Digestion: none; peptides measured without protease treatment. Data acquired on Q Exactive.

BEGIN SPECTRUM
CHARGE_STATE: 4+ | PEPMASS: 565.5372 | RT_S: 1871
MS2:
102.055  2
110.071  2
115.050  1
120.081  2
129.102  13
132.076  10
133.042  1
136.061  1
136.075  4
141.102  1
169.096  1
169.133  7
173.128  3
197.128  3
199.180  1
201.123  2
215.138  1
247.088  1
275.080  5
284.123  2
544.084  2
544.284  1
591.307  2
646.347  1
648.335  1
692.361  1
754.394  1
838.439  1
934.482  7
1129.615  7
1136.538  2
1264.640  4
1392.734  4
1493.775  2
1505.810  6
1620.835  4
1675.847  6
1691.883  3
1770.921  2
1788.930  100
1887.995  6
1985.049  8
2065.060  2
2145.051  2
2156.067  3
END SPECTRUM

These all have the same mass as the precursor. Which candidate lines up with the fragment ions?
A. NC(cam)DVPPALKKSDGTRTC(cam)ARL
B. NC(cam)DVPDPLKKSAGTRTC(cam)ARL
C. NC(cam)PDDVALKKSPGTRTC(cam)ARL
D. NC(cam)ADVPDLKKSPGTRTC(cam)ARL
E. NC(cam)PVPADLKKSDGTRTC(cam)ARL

(E)
The b and y ions that match come to 8 for A, 4 for B, 5 for C, 4 for D and 12 for E.

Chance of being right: 99%
Matched peaks: C(cam) immonium at 133.04 | int PA-CO at 141.10 | int PA at 169.10 | int PV-CO at 169.13 | int PV at 197.13 | a2 at 247.09 | b2 at 275.08 | int PAD at 284.12 | y8 at 934.48 | y10 at 1136.54 | y11 at 1264.64 | y12 at 1392.73 | y13 at 1505.81 | y14 at 1620.84 | y15 at 1691.88 | y16-H2O at 1770.92 | y16 at 1788.93 | y17 at 1888.00 | y18 at 1985.05 | y19 at 2145.05